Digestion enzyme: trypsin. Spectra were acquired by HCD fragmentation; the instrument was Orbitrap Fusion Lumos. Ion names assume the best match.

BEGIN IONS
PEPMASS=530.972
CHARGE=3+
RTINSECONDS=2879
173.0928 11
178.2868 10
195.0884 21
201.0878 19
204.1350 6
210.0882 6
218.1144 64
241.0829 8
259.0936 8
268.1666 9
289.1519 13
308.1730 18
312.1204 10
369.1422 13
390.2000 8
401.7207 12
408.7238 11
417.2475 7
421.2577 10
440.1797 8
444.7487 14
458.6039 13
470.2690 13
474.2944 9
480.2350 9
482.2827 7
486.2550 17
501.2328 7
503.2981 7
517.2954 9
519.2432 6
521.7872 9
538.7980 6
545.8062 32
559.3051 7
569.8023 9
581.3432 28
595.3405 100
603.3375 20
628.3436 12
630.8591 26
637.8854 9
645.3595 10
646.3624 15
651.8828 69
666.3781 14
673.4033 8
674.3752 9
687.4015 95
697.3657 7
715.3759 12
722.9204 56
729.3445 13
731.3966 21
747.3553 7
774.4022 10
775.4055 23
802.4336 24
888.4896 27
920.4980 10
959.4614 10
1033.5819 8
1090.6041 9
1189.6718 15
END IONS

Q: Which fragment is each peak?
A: b2 at 195.0884 | y2-NH3 at 201.0878 | y2 at 218.1144 | y3 at 289.1519 | b3 at 308.1730 | b4 at 421.2577 | b10++ at 517.2954 | b11++ at 545.8062 | b12++ at 595.3405 | b13++ at 651.8828 | b14++ at 687.4015 | b15++ at 722.9204 | b9 at 920.4980 | b10 at 1033.5819 | b11 at 1090.6041 | b12 at 1189.6718

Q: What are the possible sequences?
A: {"GHIINKGEAIGVIAAQ": 0.99}

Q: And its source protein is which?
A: DNA-directed RNA polymerase subunit beta' (rpoC, P0A8T8), residues 906 to 921.